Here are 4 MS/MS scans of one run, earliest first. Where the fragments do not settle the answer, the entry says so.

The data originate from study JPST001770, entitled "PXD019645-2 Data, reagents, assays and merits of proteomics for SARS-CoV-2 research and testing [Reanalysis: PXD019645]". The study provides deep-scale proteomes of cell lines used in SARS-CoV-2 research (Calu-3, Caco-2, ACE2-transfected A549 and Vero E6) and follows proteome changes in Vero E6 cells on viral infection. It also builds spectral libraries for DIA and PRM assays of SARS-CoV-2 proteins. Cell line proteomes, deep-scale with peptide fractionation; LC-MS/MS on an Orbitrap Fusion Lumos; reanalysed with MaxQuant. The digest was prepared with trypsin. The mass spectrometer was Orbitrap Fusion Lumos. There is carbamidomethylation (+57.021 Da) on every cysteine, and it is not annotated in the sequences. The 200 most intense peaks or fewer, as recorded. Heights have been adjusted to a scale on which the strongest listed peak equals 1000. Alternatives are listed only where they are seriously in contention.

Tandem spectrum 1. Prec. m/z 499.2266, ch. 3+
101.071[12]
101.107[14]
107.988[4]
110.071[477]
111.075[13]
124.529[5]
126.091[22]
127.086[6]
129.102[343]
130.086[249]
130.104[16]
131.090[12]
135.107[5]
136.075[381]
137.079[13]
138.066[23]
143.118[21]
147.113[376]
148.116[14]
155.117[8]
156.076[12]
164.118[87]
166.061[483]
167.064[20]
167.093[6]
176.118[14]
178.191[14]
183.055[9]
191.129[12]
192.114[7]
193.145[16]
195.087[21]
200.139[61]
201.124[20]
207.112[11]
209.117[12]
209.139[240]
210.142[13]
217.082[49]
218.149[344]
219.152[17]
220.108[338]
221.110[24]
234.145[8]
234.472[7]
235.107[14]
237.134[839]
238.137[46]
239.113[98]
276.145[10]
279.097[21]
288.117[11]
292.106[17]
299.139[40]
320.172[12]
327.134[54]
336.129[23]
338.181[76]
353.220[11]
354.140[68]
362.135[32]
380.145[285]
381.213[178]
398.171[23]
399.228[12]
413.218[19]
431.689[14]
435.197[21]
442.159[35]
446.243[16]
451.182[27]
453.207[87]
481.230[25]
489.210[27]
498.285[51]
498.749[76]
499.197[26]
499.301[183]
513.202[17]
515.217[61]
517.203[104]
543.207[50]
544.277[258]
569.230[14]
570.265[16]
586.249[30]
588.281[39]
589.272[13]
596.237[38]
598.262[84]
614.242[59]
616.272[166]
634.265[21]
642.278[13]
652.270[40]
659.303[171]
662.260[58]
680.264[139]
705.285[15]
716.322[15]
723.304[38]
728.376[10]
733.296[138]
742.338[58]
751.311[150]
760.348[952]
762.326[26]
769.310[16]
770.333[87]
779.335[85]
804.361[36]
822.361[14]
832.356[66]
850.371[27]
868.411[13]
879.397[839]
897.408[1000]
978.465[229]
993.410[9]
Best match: no reliable match
Several fragments fit a peptide of similar m/z: VHTDYYAK/2 at m/z 498.74, with y1 147.113, y2 218.149, b2 237.134, b3 338.181, y3 381.213, b4 453.207, y4 544.277, b5 616.272, y5 659.303, y6 760.348, b6 779.335, b7 850.371, y7 897.408

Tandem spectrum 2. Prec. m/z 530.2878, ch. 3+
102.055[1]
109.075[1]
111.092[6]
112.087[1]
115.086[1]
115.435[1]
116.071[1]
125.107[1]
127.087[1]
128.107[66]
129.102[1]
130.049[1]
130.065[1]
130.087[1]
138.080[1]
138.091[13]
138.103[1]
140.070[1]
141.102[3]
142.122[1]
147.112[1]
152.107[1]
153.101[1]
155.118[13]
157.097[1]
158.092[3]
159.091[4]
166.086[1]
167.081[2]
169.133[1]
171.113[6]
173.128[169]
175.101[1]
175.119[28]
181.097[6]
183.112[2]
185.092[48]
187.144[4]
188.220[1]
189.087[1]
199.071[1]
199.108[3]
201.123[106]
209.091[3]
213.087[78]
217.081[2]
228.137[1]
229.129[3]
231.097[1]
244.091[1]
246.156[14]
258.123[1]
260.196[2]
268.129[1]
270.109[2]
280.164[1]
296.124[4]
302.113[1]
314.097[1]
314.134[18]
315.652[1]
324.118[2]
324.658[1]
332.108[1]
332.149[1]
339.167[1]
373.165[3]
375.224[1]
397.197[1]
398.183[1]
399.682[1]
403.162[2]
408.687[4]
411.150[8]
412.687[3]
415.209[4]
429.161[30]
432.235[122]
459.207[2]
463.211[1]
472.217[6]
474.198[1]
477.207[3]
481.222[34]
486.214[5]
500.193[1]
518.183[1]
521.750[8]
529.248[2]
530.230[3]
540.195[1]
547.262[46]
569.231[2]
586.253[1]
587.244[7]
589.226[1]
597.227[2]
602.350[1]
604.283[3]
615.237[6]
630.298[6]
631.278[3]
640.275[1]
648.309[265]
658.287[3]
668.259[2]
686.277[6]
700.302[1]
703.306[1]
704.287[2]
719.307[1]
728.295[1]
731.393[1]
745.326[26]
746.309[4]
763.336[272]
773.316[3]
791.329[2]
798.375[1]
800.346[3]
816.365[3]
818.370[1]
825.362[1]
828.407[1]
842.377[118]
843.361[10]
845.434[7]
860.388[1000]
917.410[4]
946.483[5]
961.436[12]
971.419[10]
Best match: unknown

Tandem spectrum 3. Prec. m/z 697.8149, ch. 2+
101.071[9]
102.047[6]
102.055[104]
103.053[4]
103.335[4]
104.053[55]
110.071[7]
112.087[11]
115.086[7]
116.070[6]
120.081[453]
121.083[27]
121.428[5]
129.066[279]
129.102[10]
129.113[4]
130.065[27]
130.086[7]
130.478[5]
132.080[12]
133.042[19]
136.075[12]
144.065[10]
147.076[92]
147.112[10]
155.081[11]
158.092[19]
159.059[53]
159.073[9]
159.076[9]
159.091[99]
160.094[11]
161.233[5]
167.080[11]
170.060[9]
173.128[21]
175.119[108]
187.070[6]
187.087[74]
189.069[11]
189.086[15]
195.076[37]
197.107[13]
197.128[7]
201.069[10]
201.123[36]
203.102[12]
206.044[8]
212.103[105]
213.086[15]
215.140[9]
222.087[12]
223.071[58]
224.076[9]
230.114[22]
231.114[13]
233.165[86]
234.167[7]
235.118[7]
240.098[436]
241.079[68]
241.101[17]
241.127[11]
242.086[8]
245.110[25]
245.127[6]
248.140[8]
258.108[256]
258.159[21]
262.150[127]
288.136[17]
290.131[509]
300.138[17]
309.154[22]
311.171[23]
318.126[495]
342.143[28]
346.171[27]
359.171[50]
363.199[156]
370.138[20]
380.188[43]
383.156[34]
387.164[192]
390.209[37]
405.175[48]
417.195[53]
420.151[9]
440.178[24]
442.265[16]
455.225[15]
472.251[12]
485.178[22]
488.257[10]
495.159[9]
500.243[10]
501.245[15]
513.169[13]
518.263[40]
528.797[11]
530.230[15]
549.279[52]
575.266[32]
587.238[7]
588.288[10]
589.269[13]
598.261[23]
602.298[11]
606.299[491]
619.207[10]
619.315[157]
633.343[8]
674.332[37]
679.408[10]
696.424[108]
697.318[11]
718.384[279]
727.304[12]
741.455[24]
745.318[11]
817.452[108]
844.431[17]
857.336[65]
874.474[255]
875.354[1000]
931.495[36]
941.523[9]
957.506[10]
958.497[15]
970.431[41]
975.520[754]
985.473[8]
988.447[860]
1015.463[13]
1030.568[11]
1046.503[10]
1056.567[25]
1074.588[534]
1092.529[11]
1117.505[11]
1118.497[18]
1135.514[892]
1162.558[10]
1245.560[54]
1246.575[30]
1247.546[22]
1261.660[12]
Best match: no peptide assigned

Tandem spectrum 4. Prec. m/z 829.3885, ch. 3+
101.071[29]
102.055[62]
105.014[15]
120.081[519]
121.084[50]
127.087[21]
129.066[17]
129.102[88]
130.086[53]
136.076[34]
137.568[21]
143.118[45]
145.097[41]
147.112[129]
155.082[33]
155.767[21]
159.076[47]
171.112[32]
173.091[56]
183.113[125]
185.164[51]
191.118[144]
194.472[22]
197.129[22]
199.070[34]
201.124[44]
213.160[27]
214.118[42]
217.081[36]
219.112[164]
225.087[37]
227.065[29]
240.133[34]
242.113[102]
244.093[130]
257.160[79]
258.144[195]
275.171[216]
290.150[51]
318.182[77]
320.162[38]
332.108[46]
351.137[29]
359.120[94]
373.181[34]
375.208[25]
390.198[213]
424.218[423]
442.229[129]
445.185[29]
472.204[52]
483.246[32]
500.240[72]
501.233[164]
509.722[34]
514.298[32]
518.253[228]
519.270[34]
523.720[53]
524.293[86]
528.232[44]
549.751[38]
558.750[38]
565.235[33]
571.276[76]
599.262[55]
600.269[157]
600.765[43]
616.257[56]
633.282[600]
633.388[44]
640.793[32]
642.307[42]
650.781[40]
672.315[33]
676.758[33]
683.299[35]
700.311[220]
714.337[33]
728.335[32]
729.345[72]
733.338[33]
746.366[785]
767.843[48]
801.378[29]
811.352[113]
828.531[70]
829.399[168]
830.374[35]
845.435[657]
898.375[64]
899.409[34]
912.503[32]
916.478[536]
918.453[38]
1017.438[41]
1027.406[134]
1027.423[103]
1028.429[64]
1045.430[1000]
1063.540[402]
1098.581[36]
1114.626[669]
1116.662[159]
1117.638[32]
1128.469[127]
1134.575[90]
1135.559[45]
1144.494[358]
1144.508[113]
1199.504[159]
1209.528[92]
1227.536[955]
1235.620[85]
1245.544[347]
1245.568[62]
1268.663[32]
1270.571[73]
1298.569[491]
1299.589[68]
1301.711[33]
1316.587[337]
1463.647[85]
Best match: none found